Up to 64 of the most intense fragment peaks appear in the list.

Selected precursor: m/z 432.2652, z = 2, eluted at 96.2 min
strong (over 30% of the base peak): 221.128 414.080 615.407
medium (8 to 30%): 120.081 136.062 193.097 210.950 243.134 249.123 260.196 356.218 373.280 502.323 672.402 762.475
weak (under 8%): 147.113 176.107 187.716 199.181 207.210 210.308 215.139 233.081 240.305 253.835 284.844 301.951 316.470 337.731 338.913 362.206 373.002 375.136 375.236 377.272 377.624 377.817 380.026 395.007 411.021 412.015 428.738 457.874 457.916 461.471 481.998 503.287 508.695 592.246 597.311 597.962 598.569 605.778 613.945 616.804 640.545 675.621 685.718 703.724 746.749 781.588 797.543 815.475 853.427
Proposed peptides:
1. TFLELIK (moderate, 80%)
2. TFIELIK (very weak, 20%)
I/L variants: identical fragment masses.
Peak annotations, taking the likeliest candidate:
147.113  y1
260.196  y2
373.280  y3
502.323  y4
615.407  y5
762.475  y6
249.123  b2
362.206  b3
221.128  a2
356.218  int(LEL)
503.287  int(FLEL)
120.081  imm. F

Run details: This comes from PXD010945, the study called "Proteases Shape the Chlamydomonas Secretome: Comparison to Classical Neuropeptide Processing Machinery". Derived from Chlamydomonas reinhardtii. Experimental condition: material: soluble secretome of mating gametes; extract: SDS-PAGE gel slice, tryptic digest. The digestion used trypsin. Analysis was carried out on Orbitrap Fusion.